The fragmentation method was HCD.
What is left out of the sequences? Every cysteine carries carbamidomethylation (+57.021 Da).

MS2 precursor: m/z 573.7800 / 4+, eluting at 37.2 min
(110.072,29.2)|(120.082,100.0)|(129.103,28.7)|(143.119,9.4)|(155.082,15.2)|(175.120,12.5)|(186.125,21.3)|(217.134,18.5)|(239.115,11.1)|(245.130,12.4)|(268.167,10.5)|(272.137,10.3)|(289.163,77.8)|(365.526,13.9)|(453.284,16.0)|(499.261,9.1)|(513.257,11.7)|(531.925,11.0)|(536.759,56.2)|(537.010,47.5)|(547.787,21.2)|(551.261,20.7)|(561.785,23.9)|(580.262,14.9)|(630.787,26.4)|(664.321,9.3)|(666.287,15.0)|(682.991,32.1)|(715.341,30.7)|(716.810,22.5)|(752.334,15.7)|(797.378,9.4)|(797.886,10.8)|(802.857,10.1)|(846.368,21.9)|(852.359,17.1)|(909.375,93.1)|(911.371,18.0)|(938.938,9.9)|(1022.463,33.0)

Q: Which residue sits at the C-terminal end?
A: That is arginine (R).

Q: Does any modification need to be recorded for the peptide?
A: No, there is none to report.

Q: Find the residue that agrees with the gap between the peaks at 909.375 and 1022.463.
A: Between the peaks lies a gap of 113.088, matching leucine or isoleucine (L/I), for which the residue mass is 113.084.

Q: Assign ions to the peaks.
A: 175.120 (y1); 289.163 (y2); 551.261 (y4); 666.287 (y5); 852.359 (y7); 909.375 (y8); 1022.463 (y9); 580.262 (y10²⁺); 630.787 (y11²⁺); 716.810 (y13²⁺); 752.334 (y14²⁺); 802.857 (y15²⁺); 272.137 (y2-NH3); 239.115 (TH internal); 110.072 (imm(H)); 120.082 (imm(F))

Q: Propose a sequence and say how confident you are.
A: {"IFEVKATAGDTHLGGEDFDNR": "99%"}

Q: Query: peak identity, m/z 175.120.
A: You are looking at y1 at m/z 175.120, which corresponds to the last residue (R), charge 1+.